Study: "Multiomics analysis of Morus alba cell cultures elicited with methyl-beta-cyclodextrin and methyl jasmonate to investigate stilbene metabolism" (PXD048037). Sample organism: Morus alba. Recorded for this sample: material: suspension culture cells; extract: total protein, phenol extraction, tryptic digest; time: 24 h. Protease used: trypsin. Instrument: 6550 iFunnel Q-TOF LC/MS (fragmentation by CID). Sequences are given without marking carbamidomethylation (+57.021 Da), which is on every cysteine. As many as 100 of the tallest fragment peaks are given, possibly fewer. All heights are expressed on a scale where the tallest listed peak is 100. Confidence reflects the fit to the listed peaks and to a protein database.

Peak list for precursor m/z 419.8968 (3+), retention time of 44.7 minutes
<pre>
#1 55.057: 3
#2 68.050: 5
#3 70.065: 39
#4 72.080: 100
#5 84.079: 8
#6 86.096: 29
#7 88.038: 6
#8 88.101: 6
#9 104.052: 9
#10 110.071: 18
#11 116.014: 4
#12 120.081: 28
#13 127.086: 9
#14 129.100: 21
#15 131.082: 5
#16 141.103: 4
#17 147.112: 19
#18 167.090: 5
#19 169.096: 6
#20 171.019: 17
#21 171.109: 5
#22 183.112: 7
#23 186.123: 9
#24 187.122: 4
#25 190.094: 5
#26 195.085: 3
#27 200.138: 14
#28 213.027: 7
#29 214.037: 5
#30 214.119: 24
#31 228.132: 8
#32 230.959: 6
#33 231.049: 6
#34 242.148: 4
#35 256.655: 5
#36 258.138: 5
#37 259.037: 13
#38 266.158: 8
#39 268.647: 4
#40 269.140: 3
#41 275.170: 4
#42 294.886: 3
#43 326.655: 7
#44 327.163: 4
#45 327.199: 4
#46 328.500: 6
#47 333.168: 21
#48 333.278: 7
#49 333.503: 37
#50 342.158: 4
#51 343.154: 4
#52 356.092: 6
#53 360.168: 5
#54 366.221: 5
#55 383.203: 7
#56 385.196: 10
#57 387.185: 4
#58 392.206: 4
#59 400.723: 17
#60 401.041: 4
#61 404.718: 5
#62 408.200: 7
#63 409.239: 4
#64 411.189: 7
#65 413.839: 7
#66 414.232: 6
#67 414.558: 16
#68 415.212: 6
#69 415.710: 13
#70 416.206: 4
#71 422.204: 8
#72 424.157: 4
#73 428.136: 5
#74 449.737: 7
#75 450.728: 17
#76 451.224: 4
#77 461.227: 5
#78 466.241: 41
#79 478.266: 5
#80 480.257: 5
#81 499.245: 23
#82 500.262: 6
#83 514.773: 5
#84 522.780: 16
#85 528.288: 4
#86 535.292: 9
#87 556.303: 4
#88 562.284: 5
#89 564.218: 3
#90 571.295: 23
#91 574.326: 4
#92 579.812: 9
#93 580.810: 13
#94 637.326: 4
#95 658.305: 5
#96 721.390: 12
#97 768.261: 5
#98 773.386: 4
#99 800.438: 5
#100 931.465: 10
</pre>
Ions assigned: y1+ 147.112 | y2+ 275.170 | y6+ 800.438 | y6++ 400.723 | y7+ 931.465 | y7++ 466.241 | y8++ 522.780 | y9++ 579.812 | b2+ 214.119 | b3+ 327.199 | y1-H2O+ 129.100 | y6-NH3++ 392.206 | y9-NH3++ 571.295 | a2+ 186.123 | imm V 72.080 | imm K-NH3 84.079 | imm L/I 86.096 | imm M 104.052 | imm H 110.071 | imm F 120.081
Call: VNIMFQHIQK - 98%
Modifications: none
Molecular formula: C57H92N16O14S
Calculated mass: 1256.6700 Da
Precursor mass error: -1.1 ppm
Matched intensity: 40%
Cleavages seen: 6 of 9
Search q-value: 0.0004
Precursor neutral mass: 1256.669 Da